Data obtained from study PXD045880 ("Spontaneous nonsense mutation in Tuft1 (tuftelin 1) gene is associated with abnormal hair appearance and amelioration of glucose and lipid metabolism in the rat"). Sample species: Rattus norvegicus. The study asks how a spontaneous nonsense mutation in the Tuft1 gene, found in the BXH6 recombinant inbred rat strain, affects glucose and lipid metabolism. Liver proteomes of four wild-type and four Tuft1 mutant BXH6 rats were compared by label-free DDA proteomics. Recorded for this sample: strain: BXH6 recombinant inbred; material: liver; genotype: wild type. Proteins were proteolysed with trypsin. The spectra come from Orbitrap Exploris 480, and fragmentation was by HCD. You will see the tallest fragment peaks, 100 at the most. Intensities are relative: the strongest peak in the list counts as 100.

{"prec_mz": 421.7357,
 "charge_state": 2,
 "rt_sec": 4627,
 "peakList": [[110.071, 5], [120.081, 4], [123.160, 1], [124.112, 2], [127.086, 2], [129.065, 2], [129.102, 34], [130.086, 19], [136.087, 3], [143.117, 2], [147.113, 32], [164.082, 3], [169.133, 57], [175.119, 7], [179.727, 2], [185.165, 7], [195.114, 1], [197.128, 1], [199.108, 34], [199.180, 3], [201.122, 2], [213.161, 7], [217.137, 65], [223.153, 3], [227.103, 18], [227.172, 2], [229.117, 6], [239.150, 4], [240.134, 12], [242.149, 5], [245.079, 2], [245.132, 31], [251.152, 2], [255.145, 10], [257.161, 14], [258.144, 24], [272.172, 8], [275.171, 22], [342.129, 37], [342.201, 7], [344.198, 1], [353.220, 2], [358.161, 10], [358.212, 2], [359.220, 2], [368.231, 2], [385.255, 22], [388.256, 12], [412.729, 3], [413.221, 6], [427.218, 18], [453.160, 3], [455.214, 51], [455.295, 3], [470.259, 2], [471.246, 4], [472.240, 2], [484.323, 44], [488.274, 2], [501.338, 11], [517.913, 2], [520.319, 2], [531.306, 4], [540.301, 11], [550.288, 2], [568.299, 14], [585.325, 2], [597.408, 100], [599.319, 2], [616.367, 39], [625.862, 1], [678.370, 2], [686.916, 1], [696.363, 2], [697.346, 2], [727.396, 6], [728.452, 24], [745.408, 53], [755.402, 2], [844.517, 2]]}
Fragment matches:
- 147.113: y1
- 275.171: y2
- 388.256: y3
- 501.338: y4
- 342.129: b3
- 455.214: b4
- 568.299: b5
- 696.363: b6
- 129.102: y1-H2O
- 130.086: y1-NH3
- 257.161: y2-H2O
- 258.144: y2-NH3
- 550.288: b5-H2O
- 427.218: a4
- 540.301: a5
- 412.729: prec-H2O^2+
- 413.221: prec-NH3^2+
Candidates, best first:
* [-17.0265]-QTELLQK | probable
PTMs: cyclisation to pyroglutamate on the N-terminus | Formula: C37H63N9O13 | Theoretical neutral mass: 841.4545 Da | Intensity explained: 32% | Backbone bonds with an ion: 4 of 6 | From protein: Centlein (Cntln, A0A8I6ASB3) | Location: 314-320 | Observed mass: 841.457 Da | Residues whose order the peaks leave open: Q1-E3